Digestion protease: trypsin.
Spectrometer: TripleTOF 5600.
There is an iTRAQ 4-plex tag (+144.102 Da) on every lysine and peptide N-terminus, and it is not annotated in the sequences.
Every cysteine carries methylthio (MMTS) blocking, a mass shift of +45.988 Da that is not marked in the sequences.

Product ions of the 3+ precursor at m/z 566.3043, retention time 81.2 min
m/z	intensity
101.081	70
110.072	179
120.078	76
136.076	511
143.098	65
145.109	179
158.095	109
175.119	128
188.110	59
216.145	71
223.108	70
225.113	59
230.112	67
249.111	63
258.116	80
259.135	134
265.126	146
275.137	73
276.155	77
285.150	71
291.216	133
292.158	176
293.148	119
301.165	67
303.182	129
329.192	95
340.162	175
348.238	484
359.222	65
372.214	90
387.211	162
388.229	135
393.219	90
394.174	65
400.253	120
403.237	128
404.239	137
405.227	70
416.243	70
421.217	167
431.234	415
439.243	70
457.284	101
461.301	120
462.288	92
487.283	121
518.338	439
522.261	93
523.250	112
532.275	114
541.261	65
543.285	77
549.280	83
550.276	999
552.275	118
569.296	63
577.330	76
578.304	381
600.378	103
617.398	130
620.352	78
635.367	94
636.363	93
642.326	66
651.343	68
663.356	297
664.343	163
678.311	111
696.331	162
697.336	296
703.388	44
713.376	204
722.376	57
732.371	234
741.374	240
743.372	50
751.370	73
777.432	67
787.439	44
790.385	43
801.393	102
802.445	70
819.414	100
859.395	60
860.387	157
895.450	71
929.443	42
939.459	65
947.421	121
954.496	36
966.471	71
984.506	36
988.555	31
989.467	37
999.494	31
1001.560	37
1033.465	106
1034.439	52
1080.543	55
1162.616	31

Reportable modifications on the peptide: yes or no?
Modifications to report: none.

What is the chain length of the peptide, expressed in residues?
Residues: 14.

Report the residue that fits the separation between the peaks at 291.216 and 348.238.
Gap: 57.022 | Match: glycine (G) | Residue mass: 57.021

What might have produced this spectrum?
GTQFYPGANVGIGK (99%)

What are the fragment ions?
136.076  imm. Y
348.238  y2+
518.338  y4+
431.234  b3+
578.304  b4+
741.374  b5+
713.376  a5+
145.109  tag ion
340.162  int(PGAN)
291.216  y1+
617.398  y5+
303.182  b2+
403.237  a3+
600.378  y5-NH3+
120.078  imm. F
966.471  b8+
895.450  b7+
1080.543  b9+

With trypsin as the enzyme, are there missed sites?
No.

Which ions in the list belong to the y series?
y1, y2, y4 and y5.

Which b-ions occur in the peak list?
b2, b3, b4, b5, b7, b8 and b9.

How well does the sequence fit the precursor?
The error is -16.3 ppm, given a calculated m/z of 566.3135.